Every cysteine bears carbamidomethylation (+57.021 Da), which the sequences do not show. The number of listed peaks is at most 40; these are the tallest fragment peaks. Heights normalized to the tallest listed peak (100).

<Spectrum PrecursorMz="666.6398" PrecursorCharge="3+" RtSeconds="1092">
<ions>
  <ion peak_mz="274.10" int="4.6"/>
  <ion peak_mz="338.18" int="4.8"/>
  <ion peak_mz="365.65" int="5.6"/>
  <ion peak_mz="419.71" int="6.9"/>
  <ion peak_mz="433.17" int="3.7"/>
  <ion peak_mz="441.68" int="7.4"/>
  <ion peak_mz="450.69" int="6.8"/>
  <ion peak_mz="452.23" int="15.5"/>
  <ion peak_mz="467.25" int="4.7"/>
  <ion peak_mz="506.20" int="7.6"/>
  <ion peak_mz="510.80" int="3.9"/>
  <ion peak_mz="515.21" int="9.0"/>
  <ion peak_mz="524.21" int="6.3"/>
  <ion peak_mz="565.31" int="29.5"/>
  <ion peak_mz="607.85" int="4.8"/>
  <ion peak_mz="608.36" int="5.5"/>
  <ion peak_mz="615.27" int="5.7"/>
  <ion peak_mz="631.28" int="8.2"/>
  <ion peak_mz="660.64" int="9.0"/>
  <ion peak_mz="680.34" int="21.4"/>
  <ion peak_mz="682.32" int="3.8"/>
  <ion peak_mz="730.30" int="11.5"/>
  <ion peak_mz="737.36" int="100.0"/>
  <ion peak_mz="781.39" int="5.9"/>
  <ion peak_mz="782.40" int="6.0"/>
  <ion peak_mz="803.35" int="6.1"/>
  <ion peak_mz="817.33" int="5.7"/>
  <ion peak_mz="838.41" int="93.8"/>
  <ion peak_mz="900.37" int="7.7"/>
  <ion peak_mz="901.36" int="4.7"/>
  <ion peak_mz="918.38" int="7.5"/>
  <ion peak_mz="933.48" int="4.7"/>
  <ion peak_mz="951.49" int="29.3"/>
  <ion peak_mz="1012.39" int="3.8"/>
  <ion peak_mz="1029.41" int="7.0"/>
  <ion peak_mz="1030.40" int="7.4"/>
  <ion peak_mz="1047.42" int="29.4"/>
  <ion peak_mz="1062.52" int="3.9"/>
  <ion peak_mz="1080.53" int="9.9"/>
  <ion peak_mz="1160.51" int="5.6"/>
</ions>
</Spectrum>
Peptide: DEKNQDSTELTGDINYR
Confidence: 99%
Modified residues: none | Bond coverage: 11 of 16 | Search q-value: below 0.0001 | Taxon: Myxococcus xanthus
Peak labels: 737.36 y6; 838.41 y7; 565.31 y4; 1047.42 b9; 951.49 y8; 680.34 y5; 452.23 y3; 730.30 b6; 1080.53 y9; 515.21 b9-18^2; 660.64 precursor-18^3; 631.28 b11^2; 900.37 b8-18; 918.38 b8; 1030.40 b9-17; 1029.41 b9-18; 419.71 y7^2; 450.69 b8-18^2; 524.21 b9^2; 817.33 b7; 615.27 b5; 1160.51 b10; 365.65 b6^2; 338.18 y2; 933.48 y8-18; 467.25 y8-18^2; 901.36 b8-17; 274.10 internal TGD; 1062.52 y9-18

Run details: The material is from Myxococcus xanthus DK 1622. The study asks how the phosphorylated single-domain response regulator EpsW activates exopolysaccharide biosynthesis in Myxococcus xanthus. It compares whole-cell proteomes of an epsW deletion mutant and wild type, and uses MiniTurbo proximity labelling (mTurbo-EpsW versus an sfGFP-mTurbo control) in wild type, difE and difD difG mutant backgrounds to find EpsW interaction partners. Recorded for this sample: strain: DK1622 background; material: cells. For digestion, trypsin was used. Spectra from Orbitrap Exploris 480, fragmentation method HCD.